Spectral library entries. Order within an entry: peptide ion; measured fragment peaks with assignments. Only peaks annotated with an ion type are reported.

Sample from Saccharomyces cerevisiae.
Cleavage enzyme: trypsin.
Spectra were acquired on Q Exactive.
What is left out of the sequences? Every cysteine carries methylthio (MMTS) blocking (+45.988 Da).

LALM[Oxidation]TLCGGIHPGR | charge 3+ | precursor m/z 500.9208
104.053 -> 6 "imm(M)"
110.071 -> 37 "imm(H)"
157.133 -> 79 "a2"
158.093 -> 9 "y1-NH3"
171.113 -> 6 "internal GI"
175.119 -> 36 "y1"
185.128 -> 62 "b2"
187.144 -> 56 "internal TL-CO"
197.128 -> 16 "internal TL-H2O"
215.138 -> 20 "internal TL"
231.079 -> 4 "internal M[Oxidation]T-H2O"
232.141 -> 6 "y2"
233.131 -> 6 "internal LM[Oxidation]-CO"
233.629 -> 11 "y4++"
249.091 -> 20 "internal M[Oxidation]T"
261.126 -> 21 "internal LM[Oxidation]"
298.211 -> 14 "b3"
308.169 -> 6 "internal GIH"
329.192 -> 100 "y3"
332.162 -> 4 "internal ALM[Oxidation]"
344.163 -> 6 "internal LM[Oxidation]T-H2O"
347.194 -> 9 "y7++"
362.173 -> 12 "internal LM[Oxidation]T"
421.692 -> 23 "y8++"
466.252 -> 50 "y4"
478.234 -> 16 "y9++"
528.754 -> 14 "y10++"
570.276 -> 4 "y11-CH4SO++"
593.263 -> 4 "y11-H2O++"
602.275 -> 6 "y11++"
636.352 -> 14 "y6"
693.377 -> 57 "y7"
842.373 -> 93 "y8"
955.457 -> 22 "y9"
1056.500 -> 15 "y10"
Conf.: secure, 99%